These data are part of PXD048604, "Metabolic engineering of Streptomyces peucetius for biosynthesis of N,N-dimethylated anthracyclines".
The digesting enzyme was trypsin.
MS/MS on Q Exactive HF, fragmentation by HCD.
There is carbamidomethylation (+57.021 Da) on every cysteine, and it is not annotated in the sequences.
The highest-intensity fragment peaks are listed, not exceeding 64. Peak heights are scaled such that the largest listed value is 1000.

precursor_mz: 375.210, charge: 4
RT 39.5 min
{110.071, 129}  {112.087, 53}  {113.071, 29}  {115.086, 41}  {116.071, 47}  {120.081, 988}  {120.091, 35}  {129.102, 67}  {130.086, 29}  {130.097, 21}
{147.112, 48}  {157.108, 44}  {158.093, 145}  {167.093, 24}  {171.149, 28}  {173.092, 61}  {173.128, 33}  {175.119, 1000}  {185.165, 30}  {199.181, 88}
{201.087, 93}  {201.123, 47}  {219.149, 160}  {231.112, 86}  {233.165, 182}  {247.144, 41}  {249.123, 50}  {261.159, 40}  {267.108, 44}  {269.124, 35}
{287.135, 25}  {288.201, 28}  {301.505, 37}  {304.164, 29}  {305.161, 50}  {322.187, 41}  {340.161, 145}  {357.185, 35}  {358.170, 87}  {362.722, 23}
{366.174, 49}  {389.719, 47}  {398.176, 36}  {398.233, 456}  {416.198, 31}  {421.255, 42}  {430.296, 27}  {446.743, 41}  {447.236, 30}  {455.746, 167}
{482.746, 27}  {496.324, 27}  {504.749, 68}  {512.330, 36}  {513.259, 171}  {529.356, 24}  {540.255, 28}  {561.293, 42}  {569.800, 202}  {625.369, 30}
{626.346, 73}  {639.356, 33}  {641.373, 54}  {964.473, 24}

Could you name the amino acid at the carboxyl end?
R, that is, arginine.

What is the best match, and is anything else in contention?
  VFLLDDHEVVRR, high

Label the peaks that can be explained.
  175.119 y1
  120.081 imm F
  398.233 y6^2
  569.800 y9^2
  233.165 FL-CO internal
  513.259 y8^2
  455.746 y7^2
  219.149 a2
  158.093 y1-NH3
  110.071 imm H
  626.346 y10^2
  504.749 y8-NH3^2
  641.373 y5-NH3
  112.087 imm R-NH3
  366.174 HEV internal
  389.719 y6-NH3^2
  157.108 y1-H2O
  267.108 HE internal
  561.293 y9-NH3^2
  247.144 b2
  446.743 y7-H2O^2
  261.159 FL internal
  512.330 y4-NH3
  447.236 y7-NH3^2
  304.164 y7^3
  529.356 y4